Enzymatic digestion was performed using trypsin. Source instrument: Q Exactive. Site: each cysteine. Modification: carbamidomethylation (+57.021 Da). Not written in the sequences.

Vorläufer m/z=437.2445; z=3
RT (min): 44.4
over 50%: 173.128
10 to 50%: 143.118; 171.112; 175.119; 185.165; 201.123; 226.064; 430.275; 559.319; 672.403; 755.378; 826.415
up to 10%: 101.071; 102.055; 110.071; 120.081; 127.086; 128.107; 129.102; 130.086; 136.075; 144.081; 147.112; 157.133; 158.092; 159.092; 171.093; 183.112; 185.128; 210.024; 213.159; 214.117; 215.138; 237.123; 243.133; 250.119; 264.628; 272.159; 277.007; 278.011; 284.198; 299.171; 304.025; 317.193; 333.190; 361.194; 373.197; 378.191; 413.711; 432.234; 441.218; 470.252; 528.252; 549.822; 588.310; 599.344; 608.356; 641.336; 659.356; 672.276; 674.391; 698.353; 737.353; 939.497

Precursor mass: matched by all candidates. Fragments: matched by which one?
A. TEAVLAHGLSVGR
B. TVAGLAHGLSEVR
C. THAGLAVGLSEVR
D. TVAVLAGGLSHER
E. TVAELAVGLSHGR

D

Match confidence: 99%
Matched peaks:
- y1, 175.12
- y3, 441.22
- y4, 528.25
- y4++, 264.63
- y5, 641.34
- y6, 698.35
- y7, 755.38
- y7++, 378.19
- y8, 826.42
- y8++, 413.71
- y9, 939.50
- y9++, 470.25
- b2, 201.12
- b3, 272.16
- y1-NH3, 158.09
- b2-H2O, 183.11
- a2, 173.13
- internal VA-CO, 143.12
- internal LA-CO, 157.13
- internal VA, 171.11
- internal LA, 185.13
- internal VL-CO, 185.17
- internal VL, 213.16
- internal AVL, 284.20
- internal LAGG, 299.17
- immonium E, 102.06
- immonium H, 110.07
Looks chimeric with: TVLELAAR (2+, m/z 436.76): y3 317.19, y4 430.28, y5 559.32, y6 672.40